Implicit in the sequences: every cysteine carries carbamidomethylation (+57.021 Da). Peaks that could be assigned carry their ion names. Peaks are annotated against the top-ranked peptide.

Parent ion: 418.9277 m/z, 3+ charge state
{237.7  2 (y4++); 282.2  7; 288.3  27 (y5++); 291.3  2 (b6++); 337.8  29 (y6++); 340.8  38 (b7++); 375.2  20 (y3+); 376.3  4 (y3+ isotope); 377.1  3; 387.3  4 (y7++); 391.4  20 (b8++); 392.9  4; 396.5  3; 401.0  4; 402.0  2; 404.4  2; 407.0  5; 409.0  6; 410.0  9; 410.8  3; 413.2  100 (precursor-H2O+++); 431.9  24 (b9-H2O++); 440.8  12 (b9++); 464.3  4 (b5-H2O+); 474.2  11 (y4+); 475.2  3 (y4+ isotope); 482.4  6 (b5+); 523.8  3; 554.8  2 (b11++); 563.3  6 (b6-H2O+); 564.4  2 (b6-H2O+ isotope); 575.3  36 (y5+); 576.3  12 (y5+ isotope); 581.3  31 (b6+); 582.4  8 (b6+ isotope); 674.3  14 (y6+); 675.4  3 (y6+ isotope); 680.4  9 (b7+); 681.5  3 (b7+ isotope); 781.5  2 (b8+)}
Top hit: APVLTVVTVVEK
Assignment confidence: 90%
Elemental formula: C58H103N13O17 | Monoisotopic mass: 1253.7595 Da | Explained intensity: 90% | Backbone bonds with an ion: 6 of 11 | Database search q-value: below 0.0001 | Precursor neutral mass: 1253.761 Da

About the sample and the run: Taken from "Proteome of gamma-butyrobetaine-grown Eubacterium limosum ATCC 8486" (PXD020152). Biological source: Eubacterium limosum. The peptides result from digestion with trypsin. MS/MS acquired on Orbitrap Fusion. Fragment m/z values are accurate only to about 0.5.